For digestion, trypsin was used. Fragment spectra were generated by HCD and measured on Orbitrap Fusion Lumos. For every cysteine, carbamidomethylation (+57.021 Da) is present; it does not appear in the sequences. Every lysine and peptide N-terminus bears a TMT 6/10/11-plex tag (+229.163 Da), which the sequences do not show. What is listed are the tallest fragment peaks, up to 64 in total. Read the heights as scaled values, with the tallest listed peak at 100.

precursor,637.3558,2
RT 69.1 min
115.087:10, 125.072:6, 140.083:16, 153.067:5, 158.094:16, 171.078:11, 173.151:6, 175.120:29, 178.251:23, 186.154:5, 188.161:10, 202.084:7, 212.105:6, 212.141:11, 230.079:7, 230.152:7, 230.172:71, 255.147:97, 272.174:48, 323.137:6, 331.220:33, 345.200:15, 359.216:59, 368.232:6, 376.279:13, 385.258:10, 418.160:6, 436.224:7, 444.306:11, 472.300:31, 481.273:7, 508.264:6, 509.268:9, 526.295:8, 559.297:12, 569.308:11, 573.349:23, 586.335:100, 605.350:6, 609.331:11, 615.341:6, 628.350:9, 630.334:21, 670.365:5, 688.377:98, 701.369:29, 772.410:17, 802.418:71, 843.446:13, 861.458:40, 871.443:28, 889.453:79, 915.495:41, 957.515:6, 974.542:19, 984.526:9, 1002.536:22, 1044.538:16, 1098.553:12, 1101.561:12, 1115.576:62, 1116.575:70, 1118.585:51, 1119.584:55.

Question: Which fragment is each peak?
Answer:
586.335,y5+
688.377,b4+
255.147,y2-NH3+
889.453,b6+
802.418,b5+
230.172,tag ion
359.216,b1+
272.174,y2+
915.495,y8+
861.458,a6+
331.220,a1+
472.300,b2+
175.120,y1+
701.369,y6+
871.443,b6-H2O+
573.349,b3+
1002.536,b7+
974.542,a7+
158.094,y1-NH3+
569.308,y5-NH3+
444.306,a2+
385.258,y3+
984.526,b7-H2O+
628.350,precursor-H2O++
202.084,internal NS
230.079,internal DN
368.232,y3-NH3+
418.160,internal TDNS
670.365,b4-H2O+

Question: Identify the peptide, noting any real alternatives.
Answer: ELTDNSLPR (confidence 99%)

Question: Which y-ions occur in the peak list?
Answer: y1, y2, y3, y5, y6 and y8.

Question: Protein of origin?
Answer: Chromosomal replication initiator protein DnaA (dnaA, B8FXW6), residues 397 to 405.

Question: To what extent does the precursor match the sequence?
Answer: theoretical_mz=637.3511; error=+7.4 ppm.